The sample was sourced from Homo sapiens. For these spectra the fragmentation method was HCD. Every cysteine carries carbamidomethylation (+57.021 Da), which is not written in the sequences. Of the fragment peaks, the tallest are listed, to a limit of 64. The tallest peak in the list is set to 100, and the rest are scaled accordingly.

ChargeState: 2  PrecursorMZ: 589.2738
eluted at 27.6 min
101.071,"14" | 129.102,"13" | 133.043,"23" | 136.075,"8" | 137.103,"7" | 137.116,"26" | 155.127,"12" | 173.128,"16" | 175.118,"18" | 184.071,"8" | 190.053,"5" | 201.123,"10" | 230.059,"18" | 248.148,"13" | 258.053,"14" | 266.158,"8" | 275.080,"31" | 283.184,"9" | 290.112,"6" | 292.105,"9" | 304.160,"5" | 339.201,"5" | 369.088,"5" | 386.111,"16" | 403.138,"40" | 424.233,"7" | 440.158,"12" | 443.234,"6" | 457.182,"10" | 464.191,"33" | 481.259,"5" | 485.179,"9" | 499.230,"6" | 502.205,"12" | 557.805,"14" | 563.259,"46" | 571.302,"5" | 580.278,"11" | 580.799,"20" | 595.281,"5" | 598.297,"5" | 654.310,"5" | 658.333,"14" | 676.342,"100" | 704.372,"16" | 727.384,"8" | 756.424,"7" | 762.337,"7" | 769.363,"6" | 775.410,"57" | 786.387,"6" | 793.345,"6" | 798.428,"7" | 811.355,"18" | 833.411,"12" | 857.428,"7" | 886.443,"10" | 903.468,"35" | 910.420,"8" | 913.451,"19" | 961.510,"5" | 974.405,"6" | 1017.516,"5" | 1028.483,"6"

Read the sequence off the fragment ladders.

The 2+ precursor at m/z 589.2738 corresponds to a neutral mass of 1176.533 Da.

y series, read from the C-terminus, beginning at water plus a proton (19.018):
y1 175.118: +156.100 = R
y2 304.160: +129.042 = E
y3 464.191: +160.031 = C(+57.02)
y4 563.259: +99.068 = V
y5 676.342: +113.083 = L/I
y6 775.410: +99.068 = V
y7 903.468: +128.058 = Q
y8 1017.516: +114.048 = N
Intact peptide (MH+) less the final y ion: 160.02 = C(+57.02)

Here is the b series, read from the N-terminus and starting from a proton (1.007):
b2 275.080: +274.073 = a gap that may be C(+57.02) + N (this step gives no order)
b3 403.138: +128.058 = Q
b4 502.205: +99.067 = V

The peptide assignment is CNQVLVCER, for which the calculated mass is 1176.538 Da. Caveat: nothing in these steps tells L from I.

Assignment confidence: 99%
Annotated peaks: 676.342 = y5, 775.410 = y6, 563.259 = y4, 403.138 = b3, 903.468 = y7, 464.191 = y3, 275.080 = b2, 133.043 = a1, 175.118 = y1, 386.111 = b3-NH3, 101.071 = imm Q, 658.333 = y5-H2O, 258.053 = b2-NH3, 502.205 = b4, 886.443 = y7-NH3, 485.179 = b4-NH3, 443.234 = y7-H2O++, 1017.516 = y8, 304.160 = y2